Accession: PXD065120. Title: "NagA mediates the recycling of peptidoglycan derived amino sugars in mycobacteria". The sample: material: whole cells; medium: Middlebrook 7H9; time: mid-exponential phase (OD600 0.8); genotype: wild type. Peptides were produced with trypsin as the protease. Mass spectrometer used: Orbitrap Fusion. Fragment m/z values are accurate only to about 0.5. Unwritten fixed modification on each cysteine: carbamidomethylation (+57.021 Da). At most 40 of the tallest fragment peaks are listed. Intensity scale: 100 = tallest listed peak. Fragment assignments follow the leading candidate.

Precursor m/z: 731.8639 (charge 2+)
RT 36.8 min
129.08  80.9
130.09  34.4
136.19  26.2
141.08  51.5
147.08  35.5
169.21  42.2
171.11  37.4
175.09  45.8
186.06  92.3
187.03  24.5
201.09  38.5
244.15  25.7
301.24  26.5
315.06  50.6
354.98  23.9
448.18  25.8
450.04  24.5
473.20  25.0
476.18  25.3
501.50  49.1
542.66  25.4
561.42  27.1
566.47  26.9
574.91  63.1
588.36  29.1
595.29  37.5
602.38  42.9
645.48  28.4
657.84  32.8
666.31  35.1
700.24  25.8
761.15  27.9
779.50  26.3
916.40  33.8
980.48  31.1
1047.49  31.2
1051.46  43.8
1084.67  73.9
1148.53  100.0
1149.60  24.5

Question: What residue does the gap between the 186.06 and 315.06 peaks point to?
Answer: Gap: 129.00 | Match: glutamate (E) | Residue mass: 129.04

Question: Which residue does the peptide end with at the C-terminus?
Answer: Lysine, K.

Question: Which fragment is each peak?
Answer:
* 129.08 = y1-18
* 147.08 = y1
* 186.06 = b3
* 315.06 = b4
* 476.18 = y4-18
* 574.91 = y11^2+
* 595.29 = y5
* 666.31 = y6
* 779.50 = y7
* 980.48 = y9
* 1051.46 = y10
* 1148.53 = y11
* 1149.60 = y11 isotope

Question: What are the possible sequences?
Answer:
- GGAEPASNLATSM[Oxidation]LK	very strong, 99%

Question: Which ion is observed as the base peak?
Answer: mz=1148.53; ion=y11; description=the last 11 residues (PASNLATSMLK), charge 1+

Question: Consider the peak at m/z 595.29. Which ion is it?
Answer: For m/z 595.29, the assignment is y5: the last 5 residues (TSMLK), charge 1+.